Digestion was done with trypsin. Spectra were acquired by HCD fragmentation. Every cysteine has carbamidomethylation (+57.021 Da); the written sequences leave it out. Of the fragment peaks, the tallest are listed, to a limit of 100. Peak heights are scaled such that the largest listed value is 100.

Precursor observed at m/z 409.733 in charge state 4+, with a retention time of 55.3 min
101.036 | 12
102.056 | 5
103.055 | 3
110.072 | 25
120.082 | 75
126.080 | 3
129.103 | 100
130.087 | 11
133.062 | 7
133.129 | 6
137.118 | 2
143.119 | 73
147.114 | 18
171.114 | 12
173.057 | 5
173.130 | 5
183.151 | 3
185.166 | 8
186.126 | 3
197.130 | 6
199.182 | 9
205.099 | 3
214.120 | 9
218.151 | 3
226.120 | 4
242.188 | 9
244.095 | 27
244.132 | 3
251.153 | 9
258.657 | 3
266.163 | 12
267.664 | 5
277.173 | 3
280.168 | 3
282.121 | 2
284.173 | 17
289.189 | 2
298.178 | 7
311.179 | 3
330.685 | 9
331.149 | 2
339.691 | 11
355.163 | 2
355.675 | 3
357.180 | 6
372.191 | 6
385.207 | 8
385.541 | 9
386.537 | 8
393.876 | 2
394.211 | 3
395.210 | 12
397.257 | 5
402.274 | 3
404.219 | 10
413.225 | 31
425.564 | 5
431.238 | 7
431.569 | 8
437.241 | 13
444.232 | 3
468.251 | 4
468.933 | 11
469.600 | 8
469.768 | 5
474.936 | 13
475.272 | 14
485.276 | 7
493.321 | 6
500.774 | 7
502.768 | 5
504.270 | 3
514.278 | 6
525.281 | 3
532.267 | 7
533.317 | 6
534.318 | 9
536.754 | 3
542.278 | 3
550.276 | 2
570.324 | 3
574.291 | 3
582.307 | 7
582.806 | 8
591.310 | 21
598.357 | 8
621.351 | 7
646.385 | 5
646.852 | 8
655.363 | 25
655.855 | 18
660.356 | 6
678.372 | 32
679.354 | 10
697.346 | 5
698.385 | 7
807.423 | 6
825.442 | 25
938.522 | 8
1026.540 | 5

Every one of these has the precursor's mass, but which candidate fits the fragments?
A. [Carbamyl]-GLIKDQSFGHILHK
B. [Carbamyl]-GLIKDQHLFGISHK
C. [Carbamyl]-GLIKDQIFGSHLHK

C
Matched b and y ion counts: 13 for A, 12 for B and 21 for C.

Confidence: 0.99
Assigned peaks: b1 (101.036) | immonium H (110.072) | immonium F (120.082) | y1-18 (129.103) | y1-17 (130.087) | y1 (147.114) | a2 (186.126) | internal FG (205.099) | b2 (214.120) | internal IK (242.188) | internal DQ (244.095) | internal KD (244.132) | internal HL (251.153) | y2-18 (266.163) | y4(2+) (267.664) | internal GSH (282.121) | y2 (284.173) | y5(2+) (311.179) | y6-18(2+) (330.685) | y6(2+) (339.691) | internal DQI (357.180) | internal KDQ (372.191) | y3 (397.257) | y7-18(2+) (404.219) | y7(2+) (413.225) | y11(3+) (437.241) | y8(2+) (469.768) | y12(3+) (474.936) | y12(3+) 13C (475.272) | internal IKDQ (485.276) | y9-17(2+) (525.281) | y4 (534.318) | b5 (570.324) | y10-18(2+) (582.307) | y10-18(2+) 13C (582.806) | y10(2+) (591.310) | y5 (621.351) | y11(2+) (655.363) | y6-18 (660.356) | y6 (678.372) | b6 (698.385) | y7-18 (807.423) | y7 (825.442) | y8 (938.522)